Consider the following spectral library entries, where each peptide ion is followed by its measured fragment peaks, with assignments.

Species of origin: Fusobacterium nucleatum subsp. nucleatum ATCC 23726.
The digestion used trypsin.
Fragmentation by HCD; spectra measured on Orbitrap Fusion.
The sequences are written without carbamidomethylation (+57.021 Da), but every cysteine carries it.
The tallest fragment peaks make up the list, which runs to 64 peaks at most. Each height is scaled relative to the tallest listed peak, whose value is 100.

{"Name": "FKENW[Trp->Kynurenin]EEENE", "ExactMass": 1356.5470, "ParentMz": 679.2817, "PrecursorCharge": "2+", "data": [[129.1038,100],[245.0811,86,"y2-NH3"],[148.0623,67,"y1"],[120.0821,64,"immonium F"],[262.1082,63,"y2"],[748.3625,59],[276.1750,43,"b2"],[226.0856,39],[269.1301,37],[241.0859,37],[338.1041,35],[173.4415,34],[174.0574,32],[244.0972,31,"y2-H2O"],[565.2858,30],[228.0547,29],[356.1184,29],[310.1092,27],[536.2913,27],[519.2665,26,"b4"],[227.0704,25],[1129.5667,24],[405.2201,24,"b3"],[354.2177,22],[967.4283,21,"b7"],[259.0972,21],[130.0513,21,"y1-H2O"],[203.0690,21],[692.3080,20,"b5-NH3"],[709.3412,19,"b5"],[838.3829,19,"b6"],[1032.5092,19],[1096.4768,19,"b8"],[1211.5135,18],[434.1771,17,"int ENW[Trp->Kynurenin]"],[228.1370,16],[821.3556,15,"b6-NH3"],[691.3295,15,"b5-H2O"],[285.0919,15],[485.1703,15],[545.2227,14],[820.3727,14,"b6-H2O"],[185.0582,14],[674.2808,14],[146.0620,14],[861.4479,13],[950.4109,13,"b7-NH3"],[387.2076,13,"b3-H2O"],[520.2607,13],[502.2218,13],[563.2308,13],[467.1568,13],[416.1637,12,"int ENW[Trp->Kynurenin]-H2O"],[257.0975,12],[803.3434,12],[675.2637,12],[199.0742,11],[949.4124,11,"b7-H2O"],[518.2703,11],[400.1850,11],[546.2015,11],[537.2873,11],[449.1526,11],[710.3290,11]]}
Confidence: 90%